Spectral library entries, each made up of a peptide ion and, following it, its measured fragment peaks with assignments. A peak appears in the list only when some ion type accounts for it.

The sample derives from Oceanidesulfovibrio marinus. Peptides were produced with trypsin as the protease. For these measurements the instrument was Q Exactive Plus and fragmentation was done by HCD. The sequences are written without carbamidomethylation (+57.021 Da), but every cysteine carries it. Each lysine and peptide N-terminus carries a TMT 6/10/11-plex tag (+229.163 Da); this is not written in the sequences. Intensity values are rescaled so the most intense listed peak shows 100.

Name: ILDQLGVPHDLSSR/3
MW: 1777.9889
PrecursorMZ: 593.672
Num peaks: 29
101.071 5 Q immonium
110.071 12 H immonium
175.119 9 y1
207.124 11 int(PH-CO)
230.170 14 intact tag
235.118 30 int(PH)
253.093 3 int(HD)
315.258 3 a1
343.253 13 b1
349.182 5 y3
350.145 7 int(PHD)
357.679 51 y6 2+
397.200 8 y7-H2O 2+
406.206 94 y7 2+
456.337 9 b2
462.266 24 y4
571.364 33 b3
577.293 40 y5
671.427 3 a4
699.423 65 b4
714.352 18 y6
793.395 3 y7-H2O
794.376 3 y7-NH3
811.405 100 y7
812.505 10 b5
869.528 81 b6
940.602 10 a7
967.494 11 y9
968.597 22 b7
Conf.: very high

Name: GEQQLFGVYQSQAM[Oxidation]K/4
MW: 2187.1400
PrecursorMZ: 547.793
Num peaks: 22
101.071 20 Q immonium
120.081 58 F immonium
136.075 33 Y immonium
230.170 18 intact tag
304.165 8 int(FGV)
376.275 100 y1
398.221 5 b2-H2O
416.233 14 b2
459.312 10 y2-CH4SO
460.248 5 y6-H2O 2+
523.310 14 y2
530.349 16 y3-CH4SO
544.292 25 b3
594.347 22 y3
644.356 7 a4
658.407 4 y4-CH4SO
672.350 55 b4
722.406 6 y4
745.439 11 y5-CH4SO
785.434 17 b5
809.437 15 y5
989.527 5 b7
Conf.: very high